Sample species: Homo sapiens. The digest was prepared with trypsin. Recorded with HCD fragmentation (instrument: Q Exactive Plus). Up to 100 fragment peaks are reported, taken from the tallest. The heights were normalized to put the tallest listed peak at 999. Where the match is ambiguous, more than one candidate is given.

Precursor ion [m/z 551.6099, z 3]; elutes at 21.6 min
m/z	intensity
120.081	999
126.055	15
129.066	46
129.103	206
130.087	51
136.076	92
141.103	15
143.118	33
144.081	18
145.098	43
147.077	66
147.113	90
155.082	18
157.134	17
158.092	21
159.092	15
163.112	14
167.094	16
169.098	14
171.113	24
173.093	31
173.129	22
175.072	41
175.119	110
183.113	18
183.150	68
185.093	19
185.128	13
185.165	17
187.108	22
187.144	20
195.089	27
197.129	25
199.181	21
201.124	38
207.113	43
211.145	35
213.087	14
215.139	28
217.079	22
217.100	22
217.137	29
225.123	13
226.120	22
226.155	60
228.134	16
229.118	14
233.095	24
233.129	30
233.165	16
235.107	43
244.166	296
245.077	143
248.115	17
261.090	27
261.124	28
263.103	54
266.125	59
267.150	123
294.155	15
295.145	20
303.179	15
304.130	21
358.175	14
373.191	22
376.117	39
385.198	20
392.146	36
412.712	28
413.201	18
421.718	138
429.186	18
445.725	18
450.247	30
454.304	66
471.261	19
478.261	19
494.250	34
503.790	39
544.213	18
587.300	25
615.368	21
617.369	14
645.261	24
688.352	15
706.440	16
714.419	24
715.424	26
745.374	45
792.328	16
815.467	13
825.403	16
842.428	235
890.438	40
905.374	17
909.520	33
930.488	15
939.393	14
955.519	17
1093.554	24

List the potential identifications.
FFAGHYDTPYPLPK 99%

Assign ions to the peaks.
147.113 = y1, 244.166 = y2, 454.304 = y4, 617.369 = y5, 714.419 = y6, 815.467 = y7, 930.488 = y8, 1093.554 = y9, 295.145 = b2, 939.393 = b8, 129.103 = y1-H2O, 130.087 = y1-NH3, 226.155 = y2-H2O, 267.150 = a2, 266.125 = int(AGH), 358.175 = int(PYP), 429.186 = int(AGHY), 471.261 = int(PYPL), 120.081 = Imm-F, 136.076 = Imm-Y

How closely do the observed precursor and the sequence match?
From the calculated m/z, 551.6084, an error of +2.7 ppm follows.

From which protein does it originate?
Aminopeptidase N (ANPEP, P15144), residues 327 to 340.